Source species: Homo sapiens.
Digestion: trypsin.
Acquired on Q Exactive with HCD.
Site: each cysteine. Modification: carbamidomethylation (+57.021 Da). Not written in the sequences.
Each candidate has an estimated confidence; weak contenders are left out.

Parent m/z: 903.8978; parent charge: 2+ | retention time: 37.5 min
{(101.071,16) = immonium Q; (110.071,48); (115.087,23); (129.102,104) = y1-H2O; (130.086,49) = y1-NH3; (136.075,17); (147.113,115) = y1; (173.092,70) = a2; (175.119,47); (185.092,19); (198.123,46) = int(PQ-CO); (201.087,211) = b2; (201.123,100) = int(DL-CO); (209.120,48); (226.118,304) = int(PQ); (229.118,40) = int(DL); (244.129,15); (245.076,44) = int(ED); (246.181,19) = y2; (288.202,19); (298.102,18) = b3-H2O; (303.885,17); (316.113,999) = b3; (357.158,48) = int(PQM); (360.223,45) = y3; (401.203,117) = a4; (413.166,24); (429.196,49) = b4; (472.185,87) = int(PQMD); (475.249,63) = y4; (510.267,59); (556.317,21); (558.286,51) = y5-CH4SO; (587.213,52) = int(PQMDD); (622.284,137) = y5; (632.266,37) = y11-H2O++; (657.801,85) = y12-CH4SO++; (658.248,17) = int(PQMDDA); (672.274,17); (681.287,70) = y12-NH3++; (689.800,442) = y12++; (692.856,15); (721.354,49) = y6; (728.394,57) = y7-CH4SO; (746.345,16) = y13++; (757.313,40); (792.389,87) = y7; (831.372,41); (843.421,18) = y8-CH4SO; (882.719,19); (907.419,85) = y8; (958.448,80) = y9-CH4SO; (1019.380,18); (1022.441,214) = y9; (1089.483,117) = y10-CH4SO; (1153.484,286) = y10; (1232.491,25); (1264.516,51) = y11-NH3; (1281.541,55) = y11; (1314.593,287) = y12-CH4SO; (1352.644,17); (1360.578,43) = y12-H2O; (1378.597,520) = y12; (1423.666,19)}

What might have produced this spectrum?
AEDLPQMDDAVM[Oxidation]DNVK
Est. probability: 99%

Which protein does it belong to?
Dysferlin (DYSF, O75923), residues 388 to 403.